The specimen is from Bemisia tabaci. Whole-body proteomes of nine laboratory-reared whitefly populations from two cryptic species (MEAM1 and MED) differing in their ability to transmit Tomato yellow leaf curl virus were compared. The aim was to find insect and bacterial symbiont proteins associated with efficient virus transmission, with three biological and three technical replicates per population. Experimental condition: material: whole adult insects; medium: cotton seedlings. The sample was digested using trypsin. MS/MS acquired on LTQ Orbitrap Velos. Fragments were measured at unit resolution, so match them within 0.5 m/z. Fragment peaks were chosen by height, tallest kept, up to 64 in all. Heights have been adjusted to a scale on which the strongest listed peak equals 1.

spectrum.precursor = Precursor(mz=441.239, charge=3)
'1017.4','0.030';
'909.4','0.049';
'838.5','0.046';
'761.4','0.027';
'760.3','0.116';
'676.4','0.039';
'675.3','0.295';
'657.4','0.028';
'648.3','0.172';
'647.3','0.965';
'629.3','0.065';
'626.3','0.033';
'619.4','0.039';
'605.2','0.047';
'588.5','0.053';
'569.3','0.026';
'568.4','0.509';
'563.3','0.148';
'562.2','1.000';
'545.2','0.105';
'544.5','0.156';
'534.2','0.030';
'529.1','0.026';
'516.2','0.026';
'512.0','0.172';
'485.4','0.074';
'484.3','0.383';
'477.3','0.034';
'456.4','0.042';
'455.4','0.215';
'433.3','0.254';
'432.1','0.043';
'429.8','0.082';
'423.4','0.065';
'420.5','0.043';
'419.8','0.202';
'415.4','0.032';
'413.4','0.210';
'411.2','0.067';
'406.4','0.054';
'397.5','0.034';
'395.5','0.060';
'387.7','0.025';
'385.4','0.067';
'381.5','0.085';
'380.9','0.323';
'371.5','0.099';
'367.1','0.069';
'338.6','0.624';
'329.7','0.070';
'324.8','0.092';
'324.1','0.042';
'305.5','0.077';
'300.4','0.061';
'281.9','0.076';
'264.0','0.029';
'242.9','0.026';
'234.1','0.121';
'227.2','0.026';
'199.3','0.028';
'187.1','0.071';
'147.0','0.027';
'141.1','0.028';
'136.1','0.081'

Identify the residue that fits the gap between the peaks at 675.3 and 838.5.
A difference of 163.2 is observed; it matches tyrosine (Y), residue mass 163.1.

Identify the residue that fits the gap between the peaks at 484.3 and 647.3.
Delta = 163.0; match: tyrosine (Y) (residue mass 163.1).

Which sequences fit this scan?
1. ADLIAYIEQASK	0.99

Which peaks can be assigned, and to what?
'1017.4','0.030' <b9>;
'909.4','0.049' <y8>;
'838.5','0.046' <y7>;
'761.4','0.027' <b7 isotope>;
'760.3','0.116' <b7>;
'676.4','0.039' <y6 isotope>;
'675.3','0.295' <y6>;
'657.4','0.028' <unassigned>;
'648.3','0.172' <b6 isotope>;
'647.3','0.965' <b6>;
'629.3','0.065' <b6-H2O>;
'626.3','0.033' <unassigned>;
'619.4','0.039' <unassigned>;
'605.2','0.047' <unassigned>;
'588.5','0.053' <b11^2>;
'569.3','0.026' <unassigned>;
'568.4','0.509' <y10^2>;
'563.3','0.148' <y5 isotope>;
'562.2','1.000' <y5>;
'545.2','0.105' <y5-NH3 or b10^2>;
'544.5','0.156' <unassigned>;
'534.2','0.030' <unassigned>;
'529.1','0.026' <unassigned>;
'516.2','0.026' <unassigned>;
'512.0','0.172' <y9^2>;
'485.4','0.074' <b5 isotope>;
'484.3','0.383' <b5>;
'477.3','0.034' <unassigned>;
'456.4','0.042' <unassigned>;
'455.4','0.215' <y8^2>;
'433.3','0.254' <y4>;
'432.1','0.043' <unassigned>;
'429.8','0.082' <unassigned>;
'423.4','0.065' <unassigned>;
'420.5','0.043' <unassigned>;
'419.8','0.202' <y7^2>;
'415.4','0.032' <unassigned>;
'413.4','0.210' <b4>;
'411.2','0.067' <unassigned>;
'406.4','0.054' <unassigned>;
'397.5','0.034' <unassigned>;
'395.5','0.060' <unassigned>;
'387.7','0.025' <unassigned>;
'385.4','0.067' <unassigned>;
'381.5','0.085' <unassigned>;
'380.9','0.323' <b7^2>;
'371.5','0.099' <unassigned>;
'367.1','0.069' <unassigned>;
'338.6','0.624' <y6^2>;
'329.7','0.070' <unassigned>;
'324.8','0.092' <unassigned>;
'324.1','0.042' <unassigned>;
'305.5','0.077' <unassigned>;
'300.4','0.061' <unassigned>;
'281.9','0.076' <unassigned>;
'264.0','0.029' <unassigned>;
'242.9','0.026' <unassigned>;
'234.1','0.121' <y2>;
'227.2','0.026' <unassigned>;
'199.3','0.028' <unassigned>;
'187.1','0.071' <b2>;
'147.0','0.027' <y1>;
'141.1','0.028' <unassigned>;
'136.1','0.081' <Imm-Y>

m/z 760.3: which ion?
Ion b7 is the peak at m/z 760.3: the first 7 residues (ADLIAYI), charge 1+.

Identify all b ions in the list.
b2, b4, b5, b6, b7, b9 and b11.

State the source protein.
Cytochrome c domain-containing protein (BEMITA_LOCUS5035, A0A9P0EZR9), residues 97 to 108.

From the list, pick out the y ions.
y1, y2, y4, y5, y6, y7, y8, y9 and y10.